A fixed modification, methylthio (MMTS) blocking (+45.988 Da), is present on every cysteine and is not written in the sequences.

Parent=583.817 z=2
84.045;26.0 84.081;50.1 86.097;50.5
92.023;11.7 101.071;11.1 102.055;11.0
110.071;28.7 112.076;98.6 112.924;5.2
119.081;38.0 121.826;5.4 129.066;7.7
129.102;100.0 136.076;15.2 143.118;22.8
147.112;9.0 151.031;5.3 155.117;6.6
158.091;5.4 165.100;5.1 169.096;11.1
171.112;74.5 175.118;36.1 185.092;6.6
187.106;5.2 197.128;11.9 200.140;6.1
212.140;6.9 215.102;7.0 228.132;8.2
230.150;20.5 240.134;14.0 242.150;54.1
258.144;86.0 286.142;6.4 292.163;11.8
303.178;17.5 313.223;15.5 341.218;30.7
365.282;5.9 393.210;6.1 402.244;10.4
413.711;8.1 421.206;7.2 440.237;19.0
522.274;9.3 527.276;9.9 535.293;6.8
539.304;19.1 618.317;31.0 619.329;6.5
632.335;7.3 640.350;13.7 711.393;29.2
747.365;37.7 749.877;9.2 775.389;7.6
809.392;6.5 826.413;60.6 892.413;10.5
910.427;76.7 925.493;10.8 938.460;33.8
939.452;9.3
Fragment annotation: y1 175.118; y2 303.178; y3 440.237; y4 539.304; y5 640.350; y6 711.393; y7 826.413; y7^2+ 413.711; y8 925.493; b2 171.112; b3 242.150; b4 341.218; b6 527.276; y1-17 158.091; y4-17 522.274; y7-17 809.392; a2 143.118; a4 313.223; internal GAV 228.132; imm. Q-17 84.045; imm. L/I 86.097; imm. Q 101.071; imm. H 110.071
Interpretation: LGAVDATVHQR (very high, 99%)
Modified residues: none
Elemental formula: C49H83N17O16
Matched intensity: 41%
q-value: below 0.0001
Protein match: protein disulfide-isomerase (LOC103523841, A0A3Q0JKU9)
Stretches of unproven order: L1-G2

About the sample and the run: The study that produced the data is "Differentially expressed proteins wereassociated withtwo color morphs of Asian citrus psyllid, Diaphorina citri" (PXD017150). Taxon: Diaphorina citri. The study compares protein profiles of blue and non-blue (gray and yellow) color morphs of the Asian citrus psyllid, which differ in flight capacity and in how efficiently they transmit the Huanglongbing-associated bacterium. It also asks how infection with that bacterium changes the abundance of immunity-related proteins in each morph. Cleaved with trypsin. Spectra from Q Exactive.